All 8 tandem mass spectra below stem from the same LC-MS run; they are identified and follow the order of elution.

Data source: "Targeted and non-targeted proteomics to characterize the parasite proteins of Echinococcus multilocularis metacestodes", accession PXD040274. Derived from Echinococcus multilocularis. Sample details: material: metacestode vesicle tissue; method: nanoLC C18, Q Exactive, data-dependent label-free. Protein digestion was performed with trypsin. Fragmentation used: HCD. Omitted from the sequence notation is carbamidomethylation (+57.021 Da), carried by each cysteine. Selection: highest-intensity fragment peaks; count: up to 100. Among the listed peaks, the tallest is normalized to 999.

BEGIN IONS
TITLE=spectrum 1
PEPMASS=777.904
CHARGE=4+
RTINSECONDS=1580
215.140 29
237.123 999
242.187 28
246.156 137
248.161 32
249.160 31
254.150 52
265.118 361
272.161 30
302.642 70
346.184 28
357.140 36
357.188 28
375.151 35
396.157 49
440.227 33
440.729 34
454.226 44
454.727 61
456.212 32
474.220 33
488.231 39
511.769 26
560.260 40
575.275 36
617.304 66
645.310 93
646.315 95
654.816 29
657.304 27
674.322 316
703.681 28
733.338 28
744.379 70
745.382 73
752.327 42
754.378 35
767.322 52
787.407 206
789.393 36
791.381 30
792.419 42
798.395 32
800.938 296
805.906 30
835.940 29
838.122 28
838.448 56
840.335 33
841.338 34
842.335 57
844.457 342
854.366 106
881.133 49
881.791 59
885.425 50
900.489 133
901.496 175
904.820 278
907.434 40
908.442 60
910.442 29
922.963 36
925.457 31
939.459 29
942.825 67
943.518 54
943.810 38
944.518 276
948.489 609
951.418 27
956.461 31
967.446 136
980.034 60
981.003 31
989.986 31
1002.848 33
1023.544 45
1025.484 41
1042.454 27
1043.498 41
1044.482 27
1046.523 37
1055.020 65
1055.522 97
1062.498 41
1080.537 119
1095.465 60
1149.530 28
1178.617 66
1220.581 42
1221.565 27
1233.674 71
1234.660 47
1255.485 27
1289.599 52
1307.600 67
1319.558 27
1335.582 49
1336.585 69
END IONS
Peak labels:
237.123	a2
948.489	y27^3
265.118	b2
844.457	y16^2
674.322	y7
800.938	y15^2
904.820	y26^3
944.518	y18^2
787.407	y8
901.496	y9 13C
246.156	y2
900.489	y9
1055.522	b19^2 13C
645.310	b12-H2O^2
1233.674	y12
1307.600	b12
617.304	y6
1178.617	y23^2
1055.020	b19^2
980.034	y19^2
1289.599	b12-H2O
254.150	int. ASI-H2O
396.157	b3
881.133	y25^3
1023.544	y20^2
752.327	b6
1220.581	b11
792.419	y15-NH3^2
1062.498	b9
488.231	int. MAER
1046.523	b19-NH3^2
575.275	b10^2
754.378	b14^2
1002.848	y28^3
272.161	int. ASI
835.940	y16-NH3^2
1149.530	b10
357.188	y3-H2O
703.681	b19^3
838.122	y24^3
1044.482	b9-H2O
657.304	y7-NH3
Proposed sequence: TYMAERPVNSASISPNRPHVLLGGGQEAR via the M+1 peak
Probability correct: 99%
PTMs: none
Calculated mass: 3106.5730 Da

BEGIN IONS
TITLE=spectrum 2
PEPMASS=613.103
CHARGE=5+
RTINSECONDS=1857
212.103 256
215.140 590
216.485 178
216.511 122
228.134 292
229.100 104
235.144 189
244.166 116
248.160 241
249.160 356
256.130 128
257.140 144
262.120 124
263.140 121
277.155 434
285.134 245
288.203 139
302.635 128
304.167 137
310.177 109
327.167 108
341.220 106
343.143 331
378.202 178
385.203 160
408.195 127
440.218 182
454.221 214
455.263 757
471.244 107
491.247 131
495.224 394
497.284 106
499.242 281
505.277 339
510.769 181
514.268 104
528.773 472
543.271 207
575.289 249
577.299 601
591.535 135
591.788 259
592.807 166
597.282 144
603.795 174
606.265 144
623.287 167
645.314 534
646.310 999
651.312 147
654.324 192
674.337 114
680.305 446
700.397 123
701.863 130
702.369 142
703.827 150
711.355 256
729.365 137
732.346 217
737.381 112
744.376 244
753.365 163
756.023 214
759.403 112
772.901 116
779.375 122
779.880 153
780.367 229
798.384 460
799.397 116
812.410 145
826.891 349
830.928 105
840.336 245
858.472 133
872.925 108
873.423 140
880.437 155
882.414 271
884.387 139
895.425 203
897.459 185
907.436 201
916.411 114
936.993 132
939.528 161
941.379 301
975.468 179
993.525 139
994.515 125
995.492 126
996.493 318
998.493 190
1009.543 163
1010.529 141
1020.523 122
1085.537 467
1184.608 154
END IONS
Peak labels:
645.314	b6
680.305	y6
495.224	y4
941.379	y8
575.289	b10^2
840.336	y7
744.376	b7
248.160	y2
454.221	b8^2
907.436	b8
654.324	b12^2
510.769	b9^2
603.795	b11^2
623.287	y5
606.265	y5-NH3
702.369	b13-H2O^2 13C
1010.529	b18^2
936.993	b17^2
701.863	b13-H2O^2
408.195	y3
1020.523	b9
Proposed sequence: ALADHHVYLEGTLLKPNM(ox)VTCGQSCTK via the M+2 peak
Probability correct: 99%
PTMs: oxidation on M18
Calculated mass: 3058.4674 Da

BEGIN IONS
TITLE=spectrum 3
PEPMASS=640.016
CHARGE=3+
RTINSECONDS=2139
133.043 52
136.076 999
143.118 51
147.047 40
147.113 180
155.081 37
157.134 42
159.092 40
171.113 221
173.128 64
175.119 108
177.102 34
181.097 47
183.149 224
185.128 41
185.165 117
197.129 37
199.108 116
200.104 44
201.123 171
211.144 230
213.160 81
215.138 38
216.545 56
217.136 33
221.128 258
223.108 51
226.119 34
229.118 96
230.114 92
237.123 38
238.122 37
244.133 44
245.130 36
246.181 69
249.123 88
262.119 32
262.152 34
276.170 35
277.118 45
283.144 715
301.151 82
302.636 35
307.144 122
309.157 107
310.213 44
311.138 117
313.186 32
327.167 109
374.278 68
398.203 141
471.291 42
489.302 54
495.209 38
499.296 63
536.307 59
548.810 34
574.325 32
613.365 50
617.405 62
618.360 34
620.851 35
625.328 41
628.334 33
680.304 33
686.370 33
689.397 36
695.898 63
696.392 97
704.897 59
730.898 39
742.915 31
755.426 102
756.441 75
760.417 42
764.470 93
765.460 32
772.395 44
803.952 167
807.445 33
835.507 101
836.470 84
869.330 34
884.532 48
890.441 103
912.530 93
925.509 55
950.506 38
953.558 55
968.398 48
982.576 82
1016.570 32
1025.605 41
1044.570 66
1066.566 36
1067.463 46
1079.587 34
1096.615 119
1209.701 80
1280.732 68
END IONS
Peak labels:
136.076	imm Y
283.144	a2
171.113	int. PT-CO
147.113	y1
803.952	y14^2
398.203	int. PTQA
1096.615	y9
311.138	b2
199.108	int. PT
327.167	int. PTQ
309.157	int. PTQ-H2O
755.426	y13^2
835.507	y7
696.392	y12-NH3^2
764.470	y6
230.114	int. TQ
301.151	int. TQA
982.576	y8
1209.701	y10
246.181	y2
1280.732	y11
374.278	y3
695.898	y12-H2O^2
617.405	y5
536.307	y14^3
704.897	y12^2
489.302	y4
181.097	int. PT-H2O
200.104	int. QA
772.395	b13^2
157.134	int. AL-CO
471.291	y4-H2O
625.328	int. PTQALN
185.128	int. AL
245.130	int. FP
276.170	int. FK
1079.587	y9-NH3
548.810	y9^2
217.136	int. FP-CO
313.186	int. QAL
262.119	int. NF
Proposed sequence: YFPTQALNFAFKDKVK via the M+1 peak
Probability correct: 99%
PTMs: none
Calculated mass: 1916.0196 Da

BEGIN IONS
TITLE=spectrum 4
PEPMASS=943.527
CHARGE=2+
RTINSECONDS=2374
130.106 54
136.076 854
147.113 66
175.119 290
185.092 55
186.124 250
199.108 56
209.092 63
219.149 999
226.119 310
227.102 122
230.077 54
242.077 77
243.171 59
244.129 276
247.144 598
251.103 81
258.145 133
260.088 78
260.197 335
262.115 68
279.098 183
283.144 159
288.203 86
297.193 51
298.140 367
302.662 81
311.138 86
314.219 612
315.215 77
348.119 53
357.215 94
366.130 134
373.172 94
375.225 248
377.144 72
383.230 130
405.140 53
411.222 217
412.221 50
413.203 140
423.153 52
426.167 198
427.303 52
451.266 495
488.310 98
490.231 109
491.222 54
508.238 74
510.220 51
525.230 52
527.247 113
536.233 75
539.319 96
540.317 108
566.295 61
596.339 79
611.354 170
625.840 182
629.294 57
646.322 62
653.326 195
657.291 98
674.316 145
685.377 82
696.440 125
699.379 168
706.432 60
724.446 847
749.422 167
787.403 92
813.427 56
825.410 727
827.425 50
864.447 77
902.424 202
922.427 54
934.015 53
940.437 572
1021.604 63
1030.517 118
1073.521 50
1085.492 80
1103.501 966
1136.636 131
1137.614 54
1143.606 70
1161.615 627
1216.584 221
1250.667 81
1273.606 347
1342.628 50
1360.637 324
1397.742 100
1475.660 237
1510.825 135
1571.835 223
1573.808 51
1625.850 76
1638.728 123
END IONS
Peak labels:
724.446	b7
1161.615	y10
314.219	b3
298.140	int. PEA
260.197	y2
186.124	b2
375.225	y3
1571.835	y14
411.222	int. PEAI
625.840	b12^2
611.354	b6
699.379	b13^2
749.422	y6
674.316	int. PSLDNF
413.203	int. PSLD
1510.825	b14
1136.636	b11
696.440	a7
527.247	int. PSLDN
490.231	int. LDNF
540.317	b5
1397.742	b13
488.310	y4
357.215	y3-H2O
1250.667	b12
864.447	y7
1625.850	b15
377.144	int. DNF
1143.606	y10-H2O
1021.604	b10
706.432	b7-H2O
243.171	y2-NH3
813.427	b15^2
934.015	precursor-H2O^2
297.193	b3-NH3
412.221	int. GKPE
Proposed sequence: KGKPEAIPSLDNFIDKL via the M+1 peak
Probability correct: 99%
PTMs: none
Calculated mass: 1884.0357 Da

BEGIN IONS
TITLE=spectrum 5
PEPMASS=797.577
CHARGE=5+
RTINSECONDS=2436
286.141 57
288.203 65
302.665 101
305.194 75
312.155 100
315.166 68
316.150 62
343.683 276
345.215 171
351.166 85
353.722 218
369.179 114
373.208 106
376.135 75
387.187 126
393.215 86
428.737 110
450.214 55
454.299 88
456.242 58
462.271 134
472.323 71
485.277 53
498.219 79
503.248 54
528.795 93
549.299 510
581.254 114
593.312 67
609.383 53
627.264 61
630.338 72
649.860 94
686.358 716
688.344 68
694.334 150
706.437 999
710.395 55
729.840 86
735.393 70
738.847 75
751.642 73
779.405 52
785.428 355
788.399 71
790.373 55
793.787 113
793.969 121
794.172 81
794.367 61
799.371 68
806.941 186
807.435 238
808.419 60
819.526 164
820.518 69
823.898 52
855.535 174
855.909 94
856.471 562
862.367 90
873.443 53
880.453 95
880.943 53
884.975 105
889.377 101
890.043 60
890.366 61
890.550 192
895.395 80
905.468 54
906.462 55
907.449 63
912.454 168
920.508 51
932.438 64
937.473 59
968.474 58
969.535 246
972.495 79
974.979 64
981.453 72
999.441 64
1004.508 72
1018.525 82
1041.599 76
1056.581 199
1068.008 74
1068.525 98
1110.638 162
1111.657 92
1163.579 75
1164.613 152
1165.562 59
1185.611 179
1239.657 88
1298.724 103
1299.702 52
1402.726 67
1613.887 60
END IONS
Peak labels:
686.358	y6
856.471	y8
549.299	y5
785.428	y7
343.683	y6^2
969.535	y9
807.435	y15^2 13C
1056.581	y10
806.941	y15^2
1185.611	y11
462.271	y4
387.187	b3
369.179	b3-H2O
428.737	y8^2
884.975	y17^2
1298.724	y12
649.860	y12^2
528.795	y10^2
862.367	b22^3
393.215	y7^2
895.395	b23^3
498.219	b4-H2O
315.166	int. VTN
593.312	y11^2
288.203	y2
627.264	b5-H2O
456.242	int. NVLE
485.277	y9^2
Proposed sequence: EKEEEEDDEEEKEMPLSHGVTNVLESIAVHSSSIR via the M+2 peak
Probability correct: 90%
PTMs: none
Calculated mass: 3980.8433 Da

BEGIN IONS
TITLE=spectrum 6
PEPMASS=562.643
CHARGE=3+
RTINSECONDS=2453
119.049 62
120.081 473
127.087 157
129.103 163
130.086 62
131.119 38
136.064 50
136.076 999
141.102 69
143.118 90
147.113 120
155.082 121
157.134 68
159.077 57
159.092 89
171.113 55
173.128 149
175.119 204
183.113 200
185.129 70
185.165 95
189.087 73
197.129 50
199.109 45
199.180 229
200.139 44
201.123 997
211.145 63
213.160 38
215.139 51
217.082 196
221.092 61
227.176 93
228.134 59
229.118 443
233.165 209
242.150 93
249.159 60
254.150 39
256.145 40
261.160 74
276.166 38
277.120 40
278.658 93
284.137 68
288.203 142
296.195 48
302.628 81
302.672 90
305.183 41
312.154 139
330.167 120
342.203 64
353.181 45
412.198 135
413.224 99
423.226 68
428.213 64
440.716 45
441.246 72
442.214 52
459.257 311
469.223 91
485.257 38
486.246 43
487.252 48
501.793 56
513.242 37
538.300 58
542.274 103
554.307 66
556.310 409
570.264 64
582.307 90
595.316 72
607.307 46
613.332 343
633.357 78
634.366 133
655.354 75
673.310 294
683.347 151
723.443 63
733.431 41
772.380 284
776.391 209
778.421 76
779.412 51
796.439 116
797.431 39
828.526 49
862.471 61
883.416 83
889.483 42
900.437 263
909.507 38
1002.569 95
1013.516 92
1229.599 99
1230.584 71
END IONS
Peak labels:
136.076	imm Y
556.310	y6
613.332	y7
459.257	y5
776.391	y8
129.103	y1-H2O
683.347	b6
412.198	int. PWQ
147.113	y1
796.439	b7
542.274	a5
1002.569	y10
278.658	y6^2
469.223	int. PWQG
582.307	int. PWQGI
159.092	imm W
778.421	b7-H2O
655.354	a6
441.246	y5-H2O
595.316	y7-H2O
570.264	b5
130.086	y1-NH3
538.300	y6-H2O
501.793	y10^2
171.113	a2
779.412	b7-NH3
199.109	b2
353.181	int. PPGT
889.483	y9
305.183	y3
909.507	b8
513.242	b4
Proposed sequence: TPWQGILLYGPPGTGK via the M+1 peak
Probability correct: 99%
PTMs: none
Calculated mass: 1683.8984 Da

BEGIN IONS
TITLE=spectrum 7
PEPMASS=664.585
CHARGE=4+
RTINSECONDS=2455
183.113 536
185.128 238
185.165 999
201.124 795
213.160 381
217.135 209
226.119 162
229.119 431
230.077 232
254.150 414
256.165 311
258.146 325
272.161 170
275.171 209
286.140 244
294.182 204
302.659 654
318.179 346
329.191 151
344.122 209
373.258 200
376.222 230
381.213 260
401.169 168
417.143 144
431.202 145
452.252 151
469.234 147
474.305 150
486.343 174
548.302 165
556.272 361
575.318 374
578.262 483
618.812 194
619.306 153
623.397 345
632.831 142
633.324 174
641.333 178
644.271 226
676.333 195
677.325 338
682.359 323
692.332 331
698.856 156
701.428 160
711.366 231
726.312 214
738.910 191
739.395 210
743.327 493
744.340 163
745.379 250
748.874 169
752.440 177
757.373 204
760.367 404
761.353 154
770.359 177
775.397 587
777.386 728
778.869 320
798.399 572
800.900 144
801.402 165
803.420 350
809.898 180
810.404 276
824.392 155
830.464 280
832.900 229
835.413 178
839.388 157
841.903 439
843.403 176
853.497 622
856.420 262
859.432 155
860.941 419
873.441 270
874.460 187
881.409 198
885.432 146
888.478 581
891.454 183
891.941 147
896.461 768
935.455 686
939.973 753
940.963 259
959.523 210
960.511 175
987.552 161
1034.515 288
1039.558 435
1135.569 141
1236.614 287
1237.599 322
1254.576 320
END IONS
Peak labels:
185.165	a2
777.386	y14^2
935.455	y8
798.399	y7
743.327	b7-NH3
841.903	y15^2
760.367	b7
213.160	b2
556.272	b5
318.179	int. FGI
692.332	y12^2
258.146	y2-NH3
1034.515	y9
1236.614	y11
873.441	b8
856.420	b8-NH3
286.140	int. VEG
711.366	y6
376.222	y3
832.900	y15-H2O^2
275.171	y2
344.122	int. NDN
618.812	y11^2
891.454	y16^2
748.874	y13^2
548.302	y5
1135.569	y10
Proposed sequence: VINDNFGIVEGLM(ox)TTVHSYTATQK via the M+1 peak
Probability correct: 99%
PTMs: oxidation on M13
Calculated mass: 2653.3058 Da

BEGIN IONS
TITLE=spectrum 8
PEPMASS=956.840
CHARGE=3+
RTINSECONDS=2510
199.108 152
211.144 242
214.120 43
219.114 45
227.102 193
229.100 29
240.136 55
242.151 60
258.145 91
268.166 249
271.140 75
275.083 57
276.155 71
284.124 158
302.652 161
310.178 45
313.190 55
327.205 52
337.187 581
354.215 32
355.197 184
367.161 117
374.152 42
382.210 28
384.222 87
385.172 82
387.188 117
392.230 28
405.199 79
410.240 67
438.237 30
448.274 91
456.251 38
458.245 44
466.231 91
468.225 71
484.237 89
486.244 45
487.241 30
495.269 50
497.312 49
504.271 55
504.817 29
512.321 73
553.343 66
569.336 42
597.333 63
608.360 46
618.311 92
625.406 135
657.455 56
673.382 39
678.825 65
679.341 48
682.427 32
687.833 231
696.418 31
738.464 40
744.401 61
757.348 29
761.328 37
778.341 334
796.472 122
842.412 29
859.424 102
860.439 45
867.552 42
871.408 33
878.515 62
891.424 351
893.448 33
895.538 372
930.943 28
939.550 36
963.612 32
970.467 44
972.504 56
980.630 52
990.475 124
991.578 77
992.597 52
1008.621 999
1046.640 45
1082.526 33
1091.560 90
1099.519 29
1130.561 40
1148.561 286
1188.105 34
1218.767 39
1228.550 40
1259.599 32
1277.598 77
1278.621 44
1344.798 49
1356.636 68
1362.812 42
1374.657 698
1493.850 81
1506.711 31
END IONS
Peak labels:
1008.621	b10
1374.657	y12
895.538	b9
891.424	y7
778.341	y6
1148.561	y10
268.166	int. PLG
211.144	int. LP
687.833	y12^2
227.102	int. PE
355.197	int. PLGS
284.124	int. PEG
199.108	int. PE-CO
625.406	b6
796.472	b8
387.188	y3-H2O
618.311	y5
258.145	y2-H2O
448.274	b9^2
1091.560	y9
384.222	int. AALQ
385.172	int. PEGT
1493.850	b15
405.199	y3
1277.598	y11
271.140	int. GNV
512.321	b5
276.155	y2
1356.636	y12-H2O
553.343	b11^2
678.825	y12-H2O^2
878.515	b9-NH3
242.151	int. LQ
275.083	int. CN
504.271	y4
313.190	int. ALQ
980.630	a10
327.205	int. NVL
1344.798	b14-H2O
214.120	int. NV
1362.812	b14
374.152	int. CNV
1130.561	y10-H2O
1218.767	b12
761.328	y6-NH3
682.427	b7
1259.599	y11-H2O
487.241	y4-NH3
229.100	int. MP
504.817	b10^2
Proposed sequence: KAALQIGNVLPLGSMPEGTVICNVEEK via the M+1 peak
Probability correct: 99%
PTMs: only the fixed ones
Calculated mass: 2866.4933 Da